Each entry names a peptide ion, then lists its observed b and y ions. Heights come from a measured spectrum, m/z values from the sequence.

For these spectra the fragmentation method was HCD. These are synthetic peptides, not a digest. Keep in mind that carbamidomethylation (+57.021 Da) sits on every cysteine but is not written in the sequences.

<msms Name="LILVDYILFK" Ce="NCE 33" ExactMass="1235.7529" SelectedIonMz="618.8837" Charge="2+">
<mz_values>147.1128 227.1754 294.1812 340.2595 407.2653 520.3494 683.4127 717.4182 798.4396 897.5081 1010.5921 1123.6761</mz_values>
<intensity_values>0.07 1.00 0.20 0.17 0.30 0.08 0.13 0.06 0.31 0.31 0.55 0.03</intensity_values>
<assignment>"y1" "b2" "y2" "b3" "y3" "y4" "y5" "b6" "y6" "y7" "y8" "y9"</assignment>
</msms>

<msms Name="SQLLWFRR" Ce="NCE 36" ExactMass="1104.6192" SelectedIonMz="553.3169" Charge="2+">
<mz_values>175.1190 216.0979 329.1819 331.2201 332.6875 389.2296 442.2660 445.7716 478.2885 509.8009 628.3453 664.3678 777.4518 890.5359 931.5148</mz_values>
<intensity_values>0.43 1.00 0.39 0.02 0.05 0.06 0.06 0.09 0.06 0.07 0.04 0.12 0.11 0.07 0.06</intensity_values>
<assignment>"y1" "b2" "b3" "y2" "y4^2" "y5^2" "b4" "y6^2" "y3" "y7^2" "b5" "y4" "y5" "y6" "b7"</assignment>
</msms>

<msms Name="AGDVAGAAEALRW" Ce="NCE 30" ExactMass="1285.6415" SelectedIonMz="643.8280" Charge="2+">
<mz_values>129.0659 205.0972 244.0928 343.1612 361.1983 414.1983 471.2198 474.2823 541.7831 542.2569 545.3195 613.2940 674.3621 742.3366 745.3992 813.3737 816.4363 873.4577 926.4578 944.4948 1043.5632 1082.5588 1158.5902</mz_values>
<intensity_values>0.05 0.14 0.83 0.28 0.11 0.17 0.06 0.07 0.02 0.10 0.16 0.03 0.19 0.02 0.39 0.05 0.18 1.00 0.01 0.80 0.04 0.03 0.01</intensity_values>
<assignment>"b2" "y1" "b3" "b4" "y2" "b5" "b6" "y3" "b12^2" "b7" "y4" "b8" "y5" "b9" "y6" "b10" "y7" "y8" "b11" "y9" "y10" "b12" "y11"</assignment>
</msms>

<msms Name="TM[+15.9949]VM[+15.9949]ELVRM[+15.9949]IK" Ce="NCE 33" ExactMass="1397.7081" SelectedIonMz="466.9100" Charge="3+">
<mz_values>147.1128 249.0903 260.1969 348.1588 388.2466 407.2323 452.7679 526.2856 563.3334 575.8198 649.3375 662.4018 775.4858 904.5284</mz_values>
<intensity_values>1.00 0.44 0.18 0.14 0.28 0.10 0.26 0.68 0.26 1.00 0.16 0.22 0.14 0.34</intensity_values>
<assignment>"y1" "b2" "y2" "b3" "y6^2" "y3" "y7^2" "y8^2" "y4" "y9^2" "y10^2" "y5" "y6" "y7"</assignment>
</msms>

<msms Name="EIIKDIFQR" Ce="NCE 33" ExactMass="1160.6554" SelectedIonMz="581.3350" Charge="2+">
<mz_values>175.1190 243.1339 303.1775 356.2180 403.7296 450.2459 460.2716 516.8137 563.3300 599.3399 678.3569 712.4240 806.4519 859.4924 919.5359</mz_values>
<intensity_values>0.11 0.40 0.05 0.02 0.31 0.18 0.28 0.07 0.43 0.05 1.00 0.02 0.90 0.01 0.56</intensity_values>
<assignment>"y1" "b2" "y2" "b3" "y6^2" "y3" "y7^2" "y8^2" "y4" "b5" "y5" "b6" "y6" "b7" "y7"</assignment>
</msms>

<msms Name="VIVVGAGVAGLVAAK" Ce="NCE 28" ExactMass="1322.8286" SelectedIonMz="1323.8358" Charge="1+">
<mz_values>312.2282 388.2554 501.3395 539.3552 558.3610 596.3766 629.3981 695.4450 728.4665 766.4822 785.4880 823.5036 856.5251 913.5466 936.5877 1012.6149 1035.6561 1106.6932 1111.6833 1177.7303</mz_values>
<intensity_values>0.24 0.13 0.11 0.20 0.55 0.58 0.74 0.68 0.12 0.47 0.45 0.69 0.15 0.59 1.00 0.33 0.60 0.40 0.27 0.21</intensity_values>
<assignment>"b3" "y4" "y5" "b6" "y6" "b7" "y7" "b8" "y8" "b9" "y9" "b10" "y10" "y11" "b11" "y12" "b12" "b13" "y13" "b14"</assignment>
</msms>